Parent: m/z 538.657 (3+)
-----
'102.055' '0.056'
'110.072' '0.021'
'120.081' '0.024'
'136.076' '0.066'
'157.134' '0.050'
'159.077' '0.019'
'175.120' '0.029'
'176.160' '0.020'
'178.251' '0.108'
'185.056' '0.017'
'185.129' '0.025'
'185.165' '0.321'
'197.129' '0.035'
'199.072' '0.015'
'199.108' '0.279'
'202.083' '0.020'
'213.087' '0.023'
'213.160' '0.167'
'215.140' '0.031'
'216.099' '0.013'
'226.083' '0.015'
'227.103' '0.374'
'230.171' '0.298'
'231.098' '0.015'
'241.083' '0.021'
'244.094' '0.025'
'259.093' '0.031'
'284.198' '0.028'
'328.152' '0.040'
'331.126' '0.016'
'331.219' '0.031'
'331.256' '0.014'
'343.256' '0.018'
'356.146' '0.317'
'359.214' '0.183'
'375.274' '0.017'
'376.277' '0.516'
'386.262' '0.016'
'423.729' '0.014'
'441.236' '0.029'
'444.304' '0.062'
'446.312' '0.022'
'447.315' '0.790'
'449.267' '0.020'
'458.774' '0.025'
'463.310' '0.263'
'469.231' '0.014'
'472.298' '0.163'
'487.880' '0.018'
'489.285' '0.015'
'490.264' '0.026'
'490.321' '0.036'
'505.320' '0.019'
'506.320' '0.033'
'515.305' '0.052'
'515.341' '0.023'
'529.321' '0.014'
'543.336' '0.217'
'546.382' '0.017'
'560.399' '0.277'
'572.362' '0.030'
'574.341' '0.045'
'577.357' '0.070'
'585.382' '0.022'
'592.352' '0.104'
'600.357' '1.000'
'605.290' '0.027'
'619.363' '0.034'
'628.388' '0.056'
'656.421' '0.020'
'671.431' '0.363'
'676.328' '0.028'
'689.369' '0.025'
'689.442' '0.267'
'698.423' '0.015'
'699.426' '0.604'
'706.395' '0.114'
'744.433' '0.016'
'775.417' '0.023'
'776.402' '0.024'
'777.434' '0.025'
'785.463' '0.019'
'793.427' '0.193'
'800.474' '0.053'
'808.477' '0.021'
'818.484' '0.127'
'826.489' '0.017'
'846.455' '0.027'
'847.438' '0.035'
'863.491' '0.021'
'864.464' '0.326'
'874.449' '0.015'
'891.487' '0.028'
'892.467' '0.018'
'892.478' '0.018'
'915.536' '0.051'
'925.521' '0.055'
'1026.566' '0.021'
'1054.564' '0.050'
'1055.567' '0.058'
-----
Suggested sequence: (tmt)-ELAGVPEEIAK(tmt)
Probability correct: 0.99
Other candidates: nothing close
Formula: C67[13C]8H126N14[15N]2O22 | Share of listed intensity explained: 68% | Backbone bonds with an ion: 10 of 10 | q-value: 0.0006 | Order taken from the database: none
Identified fragments:
b(4)+ 600.357
y(2)+ 447.315
b(5)+ 699.426
y(1)+ 376.277
int(PE) 227.103
y(4)-H2O+ 671.431
int(PEE) 356.146
whole tag 230.171
int(PE-CO) 199.108
y(3)+ 560.399
y(4)+ 689.442
b(3)+ 543.336
b(1)+ 359.214
b(2)+ 472.298
y(5)+ 818.484
a(2)+ 444.304
b(8)+ M+1 1055.567
immonium E 102.055
b(7)+ 925.521
y(5)-H2O+ 800.474
y(6)+ 915.536
b(8)+ 1054.564
int(LA-CO) 157.134
int(VP) 197.129
a(1)+ 331.219
int(EE) 259.093
a(4)+ 572.362
int(LA) 185.129
a(3)+ 515.341
int(EE-H2O) 241.083
a(8)+ 1026.566
y(6)-H2O++ 449.267
int(EE-CO) 231.098
int(PEEI) 469.231

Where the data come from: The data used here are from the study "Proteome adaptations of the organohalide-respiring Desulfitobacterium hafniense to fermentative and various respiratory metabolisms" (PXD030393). Species of origin: Desulfitobacterium hafniense DCB-2. Recorded for this sample: strain: DCB-2; material: cells; extract: OFF-Gel peptide fraction; fraction: 01. Digestion: trypsin. Mass spectrometer: Orbitrap Fusion Lumos. Fragmentation method: HCD.